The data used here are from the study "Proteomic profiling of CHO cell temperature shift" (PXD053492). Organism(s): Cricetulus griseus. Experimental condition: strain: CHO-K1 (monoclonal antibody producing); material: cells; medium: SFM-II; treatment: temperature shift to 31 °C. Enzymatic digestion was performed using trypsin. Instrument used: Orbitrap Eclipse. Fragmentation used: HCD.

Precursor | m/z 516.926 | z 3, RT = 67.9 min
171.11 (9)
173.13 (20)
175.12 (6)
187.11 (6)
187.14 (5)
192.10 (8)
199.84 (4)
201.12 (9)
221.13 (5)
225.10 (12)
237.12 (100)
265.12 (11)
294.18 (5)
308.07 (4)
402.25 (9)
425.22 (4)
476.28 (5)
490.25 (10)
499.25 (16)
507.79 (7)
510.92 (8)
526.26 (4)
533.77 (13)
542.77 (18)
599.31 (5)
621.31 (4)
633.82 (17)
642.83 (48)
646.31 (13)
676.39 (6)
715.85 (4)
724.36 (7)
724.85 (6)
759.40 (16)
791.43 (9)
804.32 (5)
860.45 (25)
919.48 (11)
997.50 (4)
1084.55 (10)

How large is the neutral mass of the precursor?
Neutral mass = 3 × (m/z − 1.00728) = 1547.756 Da.

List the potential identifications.
#1 TYSISHTLEDLNR, high

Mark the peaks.
ion	m/z
int. SI-CO	173.13
y1+	175.12
int. SI	201.12
int. SH	225.10
a2+	237.12
b2+	265.12
y3+	402.25
int. SISH	425.22
y8-H2O++	490.25
y8++	499.25
prec-H2O+++	510.92
y9-H2O++	533.77
y9++	542.77
y10++	599.31
y11-H2O++	633.82
y11++	642.83
y5+	646.31
y12-NH3++	715.85
y12++	724.36
y6+	759.40
y7+	860.45
y8+	997.50
y9+	1084.55

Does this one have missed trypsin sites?
No missed cleavages.

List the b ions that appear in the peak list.
b2.